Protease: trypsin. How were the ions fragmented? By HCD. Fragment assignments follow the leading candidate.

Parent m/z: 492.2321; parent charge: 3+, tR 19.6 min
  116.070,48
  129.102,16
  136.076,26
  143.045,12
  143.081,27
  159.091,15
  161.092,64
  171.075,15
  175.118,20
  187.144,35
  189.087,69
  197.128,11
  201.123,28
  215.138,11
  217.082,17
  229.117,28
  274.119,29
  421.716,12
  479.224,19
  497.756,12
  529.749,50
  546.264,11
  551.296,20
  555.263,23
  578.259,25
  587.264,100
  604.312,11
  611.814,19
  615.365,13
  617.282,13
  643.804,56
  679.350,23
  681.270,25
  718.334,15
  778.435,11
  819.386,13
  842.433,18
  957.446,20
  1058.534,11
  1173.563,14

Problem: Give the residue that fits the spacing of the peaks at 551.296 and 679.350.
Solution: The separation is 128.054, consistent with glutamine (Q) at residue mass 128.059.

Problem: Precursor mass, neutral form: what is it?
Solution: 1473.674 Da, which is the difference m/z − 1.00728 multiplied by 3.

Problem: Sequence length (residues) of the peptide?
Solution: Number of residues: 12.

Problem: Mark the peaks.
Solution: y1 (175.118) | y4 (551.296) | y5 (679.350) | y6^2 (421.716) | y7 (957.446) | y7^2 (479.224) | y8^2 (529.749) | y9^2 (587.264) | y10^2 (643.804) | b2 (189.087) | y9-64^2 (555.263) | y9-18^2 (578.259) | b2-18 (171.075) | a2 (161.092) | int(TL-28) (187.144) | int(TL-18) (197.128) | int(LD-28) (201.123) | int(TL) (215.138) | int(DT) (217.082) | int(LD) (229.117) | imm Y (136.076)

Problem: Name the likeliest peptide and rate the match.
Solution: STLDTDYQM(+15.99)TKR
Probability: 99%

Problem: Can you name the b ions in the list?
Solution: b2.

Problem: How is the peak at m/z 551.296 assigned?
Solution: The identity of the m/z 551.296 peak is y4: the last 4 residues (MTKR), charge 1+.

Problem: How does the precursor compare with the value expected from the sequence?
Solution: Calculated m/z 492.2329 implies an error of -1.7 ppm.

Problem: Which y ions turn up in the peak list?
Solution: y1, y4, y5, y6, y7, y8, y9 and y10.